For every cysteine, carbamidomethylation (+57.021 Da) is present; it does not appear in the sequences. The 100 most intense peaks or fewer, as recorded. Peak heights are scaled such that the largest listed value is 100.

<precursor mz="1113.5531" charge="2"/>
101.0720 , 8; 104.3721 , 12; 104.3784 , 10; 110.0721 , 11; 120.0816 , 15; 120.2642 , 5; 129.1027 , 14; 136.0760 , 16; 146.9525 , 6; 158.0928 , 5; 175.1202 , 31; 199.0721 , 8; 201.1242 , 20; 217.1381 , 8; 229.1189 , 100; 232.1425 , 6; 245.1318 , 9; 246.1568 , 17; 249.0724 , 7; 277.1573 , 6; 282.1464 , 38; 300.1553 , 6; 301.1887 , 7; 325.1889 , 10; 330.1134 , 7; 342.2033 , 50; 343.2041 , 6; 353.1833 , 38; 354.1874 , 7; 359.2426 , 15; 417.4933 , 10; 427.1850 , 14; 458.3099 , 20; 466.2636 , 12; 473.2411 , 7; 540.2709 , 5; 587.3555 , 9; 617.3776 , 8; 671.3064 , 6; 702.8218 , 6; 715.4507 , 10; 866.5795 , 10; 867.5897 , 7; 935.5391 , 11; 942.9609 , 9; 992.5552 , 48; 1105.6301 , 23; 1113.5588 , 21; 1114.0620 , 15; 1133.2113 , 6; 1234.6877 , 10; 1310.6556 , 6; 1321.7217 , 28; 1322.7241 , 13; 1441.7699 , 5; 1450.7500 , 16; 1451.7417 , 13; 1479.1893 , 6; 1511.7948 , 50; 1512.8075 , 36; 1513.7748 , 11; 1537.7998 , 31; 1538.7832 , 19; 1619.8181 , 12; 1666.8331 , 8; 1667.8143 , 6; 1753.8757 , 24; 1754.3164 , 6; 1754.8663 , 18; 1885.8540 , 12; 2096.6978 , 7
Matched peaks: 175.1202: y1 +R; 246.1568: y2 +A; 359.2426: y3 +I; 458.3099: y4 +V; 587.3555: y5 +E; 715.4507: y6 +K; 935.5391: y8 +GY; 992.5552: y9 +G; 1105.6301: y10 +L; 1234.6877: y11 +E; 1321.7217: y12 +S; 1450.7500: y13 +E; 1537.7998: y14 +S; 1666.8331: y15 +E; 1753.8757: y16 +S; 942.9609: y17 2+ +M; 229.1189: b2 +VE; 342.2033: b3 +I; 473.2411: b4 +M; 158.0928: y1-NH3; 671.3064: b6-H2O; 201.1242: a2; 1113.5588: prec 2+; 217.1381: int. IM-CO; 245.1318: int. IM; 282.1464: int. ELG-H2O; 300.1553: int. ELG; 136.0760: imm Y; 343.2041: b3 13C; 1114.0620: prec 2+ 13C; 1322.7241: y12 13C; 1451.7417: y13 13C; 1754.8663: y16 13C
Best candidate: VEIMSESESELGGYKEVIAR
Probability correct: 0.99
PTMs: none
Molecular formula: C95H156N24O35S
Explained intensity: 60%
Bonds covered: 17 of 19
From protein: Peptide chain release factor 1 (prfA, Q7WQE9)
Protein positions: 146-165
Taxon: Bordetella bronchiseptica
Precursor neutral mass: 2225.092 Da
Residues whose order the peaks leave open: V1-E2, G13-Y14

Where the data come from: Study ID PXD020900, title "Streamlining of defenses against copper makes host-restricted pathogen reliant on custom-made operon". The sample comes from Bordetella bronchiseptica. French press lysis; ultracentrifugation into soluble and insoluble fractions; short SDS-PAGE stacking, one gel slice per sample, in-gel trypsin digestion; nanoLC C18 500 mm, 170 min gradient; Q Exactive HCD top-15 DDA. Recorded for this sample: material: cells; medium: Stainer-Scholte medium. Proteolytic enzyme: trypsin. Instrument of acquisition: Q Exactive.